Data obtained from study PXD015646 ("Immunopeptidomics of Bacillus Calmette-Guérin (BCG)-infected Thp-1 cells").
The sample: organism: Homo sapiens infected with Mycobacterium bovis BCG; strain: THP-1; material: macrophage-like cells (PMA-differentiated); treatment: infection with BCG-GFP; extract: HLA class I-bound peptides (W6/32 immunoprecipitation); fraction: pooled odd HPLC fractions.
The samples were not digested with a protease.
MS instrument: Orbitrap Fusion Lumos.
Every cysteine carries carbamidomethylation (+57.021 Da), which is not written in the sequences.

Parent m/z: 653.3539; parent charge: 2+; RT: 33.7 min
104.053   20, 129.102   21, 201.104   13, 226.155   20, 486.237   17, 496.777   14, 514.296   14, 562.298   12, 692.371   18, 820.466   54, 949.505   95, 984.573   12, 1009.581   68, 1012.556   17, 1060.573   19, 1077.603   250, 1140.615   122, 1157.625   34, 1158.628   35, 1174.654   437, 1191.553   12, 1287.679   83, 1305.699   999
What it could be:
- MPKEKRELQF (0.99)
Modified residues: none | Formula: C58H96N16O16S | Calculated mass: 1304.6911 Da | Intensity explained: 91% | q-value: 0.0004 | Source protein: Solute carrier organic anion transporter family member 2B1 (SLCO2B1, O94956) | Neutral mass: 1304.693 Da
Peak assignments:
692.371: y5
820.466: y6
949.505: y7
1077.603: y8
1174.654: y9
486.237: b4
1012.556: b8
1140.615: b9
1060.573: y8-NH3
1157.625: y9-NH3
562.298: b9-NH3++
201.104: a2
1305.699: prec
226.155: PK internal
104.053: imm M
1158.628: y9-NH3 isotope